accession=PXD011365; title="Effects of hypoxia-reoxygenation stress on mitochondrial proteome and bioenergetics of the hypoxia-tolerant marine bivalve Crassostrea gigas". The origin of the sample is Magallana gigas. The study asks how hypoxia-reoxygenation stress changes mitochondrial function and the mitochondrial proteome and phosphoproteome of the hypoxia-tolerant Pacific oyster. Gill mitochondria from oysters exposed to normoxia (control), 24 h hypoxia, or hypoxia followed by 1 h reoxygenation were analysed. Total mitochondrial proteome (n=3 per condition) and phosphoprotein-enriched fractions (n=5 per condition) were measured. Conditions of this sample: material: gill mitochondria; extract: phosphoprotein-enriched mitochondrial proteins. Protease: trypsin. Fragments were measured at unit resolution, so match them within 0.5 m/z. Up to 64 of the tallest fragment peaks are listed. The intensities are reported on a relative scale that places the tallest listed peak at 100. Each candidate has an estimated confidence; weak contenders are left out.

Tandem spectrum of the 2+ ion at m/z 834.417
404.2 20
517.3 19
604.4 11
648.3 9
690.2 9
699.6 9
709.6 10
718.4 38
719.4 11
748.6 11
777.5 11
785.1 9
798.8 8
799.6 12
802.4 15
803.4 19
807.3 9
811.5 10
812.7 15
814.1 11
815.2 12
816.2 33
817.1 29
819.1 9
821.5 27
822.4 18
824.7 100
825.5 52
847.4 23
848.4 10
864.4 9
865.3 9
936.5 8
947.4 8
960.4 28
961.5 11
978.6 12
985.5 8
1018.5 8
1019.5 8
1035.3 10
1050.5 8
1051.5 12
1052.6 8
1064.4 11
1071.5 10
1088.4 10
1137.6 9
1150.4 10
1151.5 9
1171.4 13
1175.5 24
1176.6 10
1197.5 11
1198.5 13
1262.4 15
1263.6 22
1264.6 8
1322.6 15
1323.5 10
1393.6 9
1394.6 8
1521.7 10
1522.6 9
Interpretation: TMIFSQLENSEIQK (0.99)
Mods: none | Molecular formula: C72H118N18O25S | Bonds covered: 10 of 13 | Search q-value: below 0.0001 | Order taken from the database: T1-I3, E11-I12
Fragment assignments: {"517.3": "y4", "604.4": "y5", "718.4": "y6", "719.4": "y6 iso1", "803.4": "b7-H2O", "821.5": "b7", "822.4": "b7 iso1", "847.4": "y7", "848.4": "y7 iso1", "960.4": "y8", "961.5": "y8 iso1", "1064.4": "b9", "1071.5": "y9-NH3", "1088.4": "y9", "1175.5": "y10", "1176.6": "y10 iso1", "1263.6": "b11-NH3", "1264.6": "b11-NH3 iso1", "1322.6": "y11", "1323.5": "y11 iso1", "1393.6": "b12", "1394.6": "b12 iso1", "1521.7": "b13", "1522.6": "b13 iso1"}